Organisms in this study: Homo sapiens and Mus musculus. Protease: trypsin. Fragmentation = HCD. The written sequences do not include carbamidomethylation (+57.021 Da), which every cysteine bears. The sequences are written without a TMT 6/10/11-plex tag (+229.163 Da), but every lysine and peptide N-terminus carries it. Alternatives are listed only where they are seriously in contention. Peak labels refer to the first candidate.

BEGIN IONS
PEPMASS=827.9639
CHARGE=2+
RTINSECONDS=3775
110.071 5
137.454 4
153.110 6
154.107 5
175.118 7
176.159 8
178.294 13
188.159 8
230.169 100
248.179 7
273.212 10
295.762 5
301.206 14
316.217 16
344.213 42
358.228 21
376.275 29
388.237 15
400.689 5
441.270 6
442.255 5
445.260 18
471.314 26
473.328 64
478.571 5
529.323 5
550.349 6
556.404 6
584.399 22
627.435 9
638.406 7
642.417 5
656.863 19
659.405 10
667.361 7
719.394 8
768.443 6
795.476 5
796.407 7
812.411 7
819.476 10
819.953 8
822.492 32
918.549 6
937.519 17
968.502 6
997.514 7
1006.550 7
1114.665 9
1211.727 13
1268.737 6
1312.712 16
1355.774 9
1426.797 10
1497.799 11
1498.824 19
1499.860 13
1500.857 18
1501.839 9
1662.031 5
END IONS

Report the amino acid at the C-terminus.
That is lysine (K).

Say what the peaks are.
* 376.275 = y1 +K
* 473.328 = y2 +P
* 659.405 = y3 +W
* 344.213 = b1 +N
* 441.270 = b2 +P
* 667.361 = b4 +PE
* 796.407 = b5 +E
* 316.217 = a1
* 230.169 = intact tag

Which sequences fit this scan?
NPPEESLWPK (confident)